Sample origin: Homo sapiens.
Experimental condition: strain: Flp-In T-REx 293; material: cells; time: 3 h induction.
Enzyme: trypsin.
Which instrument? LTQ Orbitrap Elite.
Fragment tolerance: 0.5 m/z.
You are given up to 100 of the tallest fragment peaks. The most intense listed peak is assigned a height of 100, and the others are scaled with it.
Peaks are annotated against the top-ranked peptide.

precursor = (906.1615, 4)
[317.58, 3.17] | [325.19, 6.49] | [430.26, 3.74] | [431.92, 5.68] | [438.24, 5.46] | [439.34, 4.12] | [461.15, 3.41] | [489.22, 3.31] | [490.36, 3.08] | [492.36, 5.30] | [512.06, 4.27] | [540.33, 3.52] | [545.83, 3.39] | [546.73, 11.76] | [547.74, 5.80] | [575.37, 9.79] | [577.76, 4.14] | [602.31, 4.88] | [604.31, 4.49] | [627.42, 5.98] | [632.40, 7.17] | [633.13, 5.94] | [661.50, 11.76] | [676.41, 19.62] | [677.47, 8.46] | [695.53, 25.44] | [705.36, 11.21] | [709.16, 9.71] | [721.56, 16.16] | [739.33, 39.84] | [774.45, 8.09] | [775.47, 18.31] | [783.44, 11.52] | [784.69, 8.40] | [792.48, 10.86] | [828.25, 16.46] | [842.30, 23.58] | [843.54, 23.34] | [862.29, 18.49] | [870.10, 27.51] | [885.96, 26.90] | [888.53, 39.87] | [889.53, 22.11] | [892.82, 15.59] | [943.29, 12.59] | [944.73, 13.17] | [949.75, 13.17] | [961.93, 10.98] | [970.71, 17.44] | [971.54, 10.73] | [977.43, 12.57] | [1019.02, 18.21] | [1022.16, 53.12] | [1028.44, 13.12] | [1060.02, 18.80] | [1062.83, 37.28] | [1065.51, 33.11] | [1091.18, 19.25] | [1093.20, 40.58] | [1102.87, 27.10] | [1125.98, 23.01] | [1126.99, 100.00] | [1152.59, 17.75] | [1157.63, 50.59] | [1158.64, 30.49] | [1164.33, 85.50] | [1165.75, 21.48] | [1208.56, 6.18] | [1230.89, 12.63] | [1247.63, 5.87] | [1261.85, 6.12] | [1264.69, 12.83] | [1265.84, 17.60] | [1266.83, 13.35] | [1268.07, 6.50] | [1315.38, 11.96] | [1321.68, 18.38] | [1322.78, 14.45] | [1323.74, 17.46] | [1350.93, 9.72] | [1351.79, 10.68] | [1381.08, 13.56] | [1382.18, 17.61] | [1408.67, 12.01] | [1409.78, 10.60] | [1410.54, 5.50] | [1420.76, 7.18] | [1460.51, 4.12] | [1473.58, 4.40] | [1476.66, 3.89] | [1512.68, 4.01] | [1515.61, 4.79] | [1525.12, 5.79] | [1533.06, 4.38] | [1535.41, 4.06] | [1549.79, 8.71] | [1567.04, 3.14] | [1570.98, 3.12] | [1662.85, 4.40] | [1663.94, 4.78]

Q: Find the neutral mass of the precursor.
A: 3620.617 Da = 4 × (m/z − 1.00728).

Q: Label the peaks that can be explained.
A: 325.19 is y(3) +SSK(+4.03); 438.24 is y(4) +L; 575.37 is y(5) +H; 676.41 is y(6) +T; 862.29 is y(7) +W; 431.92 is y(7)^2; 977.43 is y(8) +D; 604.31 is y(10)^2 +DD; 1264.69 is y(11) +G; 1321.68 is y(12) +G; 661.50 is y(12)^2; 1408.67 is y(13) +S; 943.29 is y(17)^2; 1022.16 is y(27)^3; 1102.87 is y(29)^3 +LE; 1164.33 is y(31)^3 +IA; 430.26 is b(4); 775.47 is b(7) +ESE; 739.33 is b(13)^2; 970.71 is b(17)^2; 1381.08 is b(25)^2; 1473.58 is b(26)^2 +W; 1247.63 is y(11)-17; 546.73 is b(10)^2 or y(9)^2; 1265.84 is b(23)^2 or y(22)^2; 677.47 is y(6) iso1; 1322.78 is y(12) iso1; 1409.78 is y(13) iso1

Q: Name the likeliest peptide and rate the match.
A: K(+4.03)IALESEGR(+6.02)PEEQMESDNC(+57.02)SGGDDDWTHLSSK(+4.03) (very strong, 99%)